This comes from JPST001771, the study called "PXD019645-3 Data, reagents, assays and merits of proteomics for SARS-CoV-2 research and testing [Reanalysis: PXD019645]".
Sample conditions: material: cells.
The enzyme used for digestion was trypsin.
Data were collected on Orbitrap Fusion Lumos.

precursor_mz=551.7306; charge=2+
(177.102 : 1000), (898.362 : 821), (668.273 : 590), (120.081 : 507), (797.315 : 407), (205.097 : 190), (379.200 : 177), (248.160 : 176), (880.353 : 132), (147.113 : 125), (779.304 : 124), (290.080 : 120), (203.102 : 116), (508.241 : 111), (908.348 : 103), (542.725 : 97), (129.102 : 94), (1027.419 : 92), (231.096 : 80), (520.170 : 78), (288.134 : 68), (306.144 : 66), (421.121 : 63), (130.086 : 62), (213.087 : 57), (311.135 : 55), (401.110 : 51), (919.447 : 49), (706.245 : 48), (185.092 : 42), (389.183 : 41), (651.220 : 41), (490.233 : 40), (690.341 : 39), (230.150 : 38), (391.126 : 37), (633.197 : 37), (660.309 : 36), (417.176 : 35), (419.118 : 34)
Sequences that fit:
* GFTEC[Carbamidomethyl]EMTK (prob. 0.99)
Modified residues: carbamidomethylation on C5
Molecular formula: C45H71N11O17S2
Calculated mass: 1101.4471 Da
Matched intensity: 91%
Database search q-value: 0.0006
Explained peaks: 147.113 = y1 | 248.160 = y2 | 379.200 = y3 | 508.241 = y4 | 668.273 = y5 | 797.315 = y6 | 898.362 = y7 | 205.097 = b2 | 306.144 = b3 | 129.102 = y1-H2O | 130.086 = y1-NH3 | 230.150 = y2-H2O | 490.233 = y4-H2O | 779.304 = y6-H2O | 880.353 = y7-H2O | 1027.419 = y8-H2O | 288.134 = b3-H2O | 417.176 = b4-H2O | 706.245 = b6-H2O | 177.102 = a2 | 542.725 = precursor-H2O(2+) | 203.102 = int TE-CO | 213.087 = int TE-H2O | 231.096 = int TE | 290.080 = int EC[Carbamidomethyl] | 391.126 = int TEC[Carbamidomethyl] | 421.121 = int C[Carbamidomethyl]EM | 520.170 = int TEC[Carbamidomethyl]E | 120.081 = imm F